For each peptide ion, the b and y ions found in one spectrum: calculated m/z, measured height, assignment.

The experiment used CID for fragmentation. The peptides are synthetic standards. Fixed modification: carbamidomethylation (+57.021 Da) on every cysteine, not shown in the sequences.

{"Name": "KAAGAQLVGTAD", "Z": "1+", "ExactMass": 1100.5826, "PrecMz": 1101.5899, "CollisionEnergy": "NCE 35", "mzs": [399.235, 462.219, 527.294, 575.304, 640.378, 703.362, 739.446, 796.468, 897.515, 902.458, 968.552, 973.495], "intensities": [3, 1, 11, 2, 23, 3, 90, 25, 46, 7, 100, 5], "annotation": ["b5", "y5", "b6", "y6", "b7", "y7", "b8", "b9", "b10", "y10", "b11", "y11"]}

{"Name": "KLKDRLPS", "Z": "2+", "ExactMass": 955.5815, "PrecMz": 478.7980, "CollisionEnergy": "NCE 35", "mzs": [203.103, 242.186, 243.158, 316.187, 358.208, 370.281, 377.750, 414.751, 426.277, 472.288, 485.308, 587.315, 641.409, 715.410, 754.493, 828.494], "intensities": [20, 15, 3, 5, 19, 15, 4, 43, 19, 26, 3, 54, 6, 100, 20, 67], "annotation": ["y2", "b2", "b4²⁺", "y3", "y6²⁺", "b3", "b6²⁺", "y7²⁺", "b7²⁺", "y4", "b4", "y5", "b5", "y6", "b6", "y7"]}

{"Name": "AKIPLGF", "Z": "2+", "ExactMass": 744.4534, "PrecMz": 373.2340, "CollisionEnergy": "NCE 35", "mzs": [166.086, 200.139, 223.108, 313.223, 336.192, 410.276, 433.245, 523.360, 546.329, 580.382, 674.424], "intensities": [15, 55, 25, 20, 3, 4, 46, 27, 100, 20, 3], "annotation": ["y1", "b2", "y2", "b3", "y3", "b4", "y4", "b5", "y5", "b6", "y6"]}

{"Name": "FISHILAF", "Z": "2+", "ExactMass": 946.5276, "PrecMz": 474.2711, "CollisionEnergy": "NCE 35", "mzs": [166.086, 237.123, 261.160, 344.195, 350.207, 356.213, 391.732, 400.737, 463.292, 485.251, 598.335, 600.350, 687.382, 711.419, 782.456, 800.466], "intensities": [53, 37, 12, 1, 4, 4, 16, 3, 3, 2, 8, 1, 33, 53, 100, 1], "annotation": ["y1", "y2", "b2", "y6²⁺", "y3", "b6²⁺", "b7²⁺", "y7²⁺", "y4", "b4", "b5", "y5", "y6", "b6", "b7", "y7"]}

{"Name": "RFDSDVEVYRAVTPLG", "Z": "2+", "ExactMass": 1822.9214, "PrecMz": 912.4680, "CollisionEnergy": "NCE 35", "mzs": [286.176, 304.177, 387.224, 419.204, 506.236, 621.263, 634.307, 659.854, 669.826, 703.370, 713.430, 719.360, 720.331, 760.883, 769.884, 818.410, 834.417, 849.374, 874.952, 876.494, 948.442, 975.562, 1104.605, 1111.505, 1203.673, 1267.607, 1318.700, 1405.732, 1437.712, 1520.759, 1667.828], "intensities": [3, 4, 3, 44, 4, 90, 15, 1, 4, 2, 3, 12, 8, 16, 17, 3, 4, 28, 21, 14, 17, 26, 8, 7, 100, 2, 4, 56, 1, 5, 4], "annotation": ["y3", "b2", "y4", "b3", "b4", "b5", "b10²⁺", "y12²⁺", "b11²⁺", "y13²⁺", "y7", "b12²⁺", "b6", "y14²⁺", "b13²⁺", "b14²⁺", "y15²⁺", "b7", "b15²⁺", "y8", "b8", "y9", "y10", "b9", "y11", "b10", "y12", "y13", "b12", "y14", "y15"]}